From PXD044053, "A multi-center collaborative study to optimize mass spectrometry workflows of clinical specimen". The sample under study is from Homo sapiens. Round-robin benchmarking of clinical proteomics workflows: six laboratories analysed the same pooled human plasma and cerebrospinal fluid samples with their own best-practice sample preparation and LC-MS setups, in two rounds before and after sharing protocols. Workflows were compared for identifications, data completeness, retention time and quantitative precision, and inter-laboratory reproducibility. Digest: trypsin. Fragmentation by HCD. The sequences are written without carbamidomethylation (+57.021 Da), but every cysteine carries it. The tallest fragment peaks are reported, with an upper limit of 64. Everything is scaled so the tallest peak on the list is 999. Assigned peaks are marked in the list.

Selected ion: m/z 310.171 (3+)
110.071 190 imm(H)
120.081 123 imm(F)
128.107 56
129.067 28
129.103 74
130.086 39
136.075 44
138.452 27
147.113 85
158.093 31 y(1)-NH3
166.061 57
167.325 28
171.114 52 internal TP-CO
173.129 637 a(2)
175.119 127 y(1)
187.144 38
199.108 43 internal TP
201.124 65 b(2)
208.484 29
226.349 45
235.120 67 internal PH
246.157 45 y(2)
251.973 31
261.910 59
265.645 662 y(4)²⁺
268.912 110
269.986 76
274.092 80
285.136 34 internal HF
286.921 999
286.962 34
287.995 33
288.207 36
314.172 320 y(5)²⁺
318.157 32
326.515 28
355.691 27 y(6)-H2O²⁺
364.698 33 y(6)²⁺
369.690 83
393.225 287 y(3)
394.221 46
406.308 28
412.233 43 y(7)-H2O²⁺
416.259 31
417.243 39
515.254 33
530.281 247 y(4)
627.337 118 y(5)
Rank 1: SLTPHFAR
How sure: 99%
Calculated mass: 927.4926 Da; Cleavages seen: 6 of 7; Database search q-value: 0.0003; Organism: Homo sapiens; Precursor neutral mass: 927.491 Da; Residues the ladder does not order: S1-L2